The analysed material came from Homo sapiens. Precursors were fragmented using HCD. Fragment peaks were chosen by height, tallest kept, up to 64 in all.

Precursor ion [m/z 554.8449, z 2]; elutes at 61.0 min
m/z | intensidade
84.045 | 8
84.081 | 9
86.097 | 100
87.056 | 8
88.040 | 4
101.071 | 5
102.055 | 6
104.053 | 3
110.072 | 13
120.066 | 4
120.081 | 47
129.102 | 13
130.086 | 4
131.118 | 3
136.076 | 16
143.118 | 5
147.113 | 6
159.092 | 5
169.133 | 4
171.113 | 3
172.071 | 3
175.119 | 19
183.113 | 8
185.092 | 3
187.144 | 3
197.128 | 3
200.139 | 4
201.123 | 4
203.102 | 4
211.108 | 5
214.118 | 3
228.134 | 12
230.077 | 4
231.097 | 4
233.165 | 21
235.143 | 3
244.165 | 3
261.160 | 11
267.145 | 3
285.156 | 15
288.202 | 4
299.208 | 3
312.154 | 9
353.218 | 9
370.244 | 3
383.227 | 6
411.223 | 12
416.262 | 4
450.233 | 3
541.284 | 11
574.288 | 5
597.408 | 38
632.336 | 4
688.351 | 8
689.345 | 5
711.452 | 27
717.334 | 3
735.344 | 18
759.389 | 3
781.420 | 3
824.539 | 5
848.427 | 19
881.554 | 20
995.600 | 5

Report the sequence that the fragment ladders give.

A precursor at m/z 554.8449 with charge 2+ means a neutral mass of 1107.675 Da.

The y ions, taken from the C-terminus, build up from water plus a proton (19.018):
y1 175.119: +156.101 = R
y2 288.202: +113.083 = L/I
y ion 597.408: +309.206 = a gap of unknown composition
y ion 711.452: +114.044 = N
y ion 824.539: +113.087 = L/I
y ion 881.554: +57.015 = G
y ion 995.600: +114.046 = N
Delta (MH+ - last y): 113.08 = L/I

Take a proton (1.007) as the start and read the b series from the N-terminus:
b2 228.134: +227.127 = a gap (could be A + R, or L/I + N, or Q + V, in either order)
b3 285.156: +57.022 = G

That gives LNGLN{309.206}LR; these steps do not settle the rest. L is written for L/I.

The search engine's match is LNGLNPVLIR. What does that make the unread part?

309.206 = PVL (calculated 309.205)
Total: 1107.676 Da calculated, 1107.675 Da from the precursor.

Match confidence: 0.99
Explained peaks: 86.097 Imm-L/I, 87.056 Imm-N, 143.118 int GL-CO, 169.133 int PV-CO, 171.113 int GL, 172.071 int NG, 175.119 y1, 197.128 int PV, 200.139 a2, 211.108 b2-NH3, 228.134 b2, 267.145 b3-H2O, 285.156 b3, 288.202 y2, 299.208 y5 2+, 597.408 y5, 711.452 y6, 824.539 y7, 881.554 y8, 995.600 y9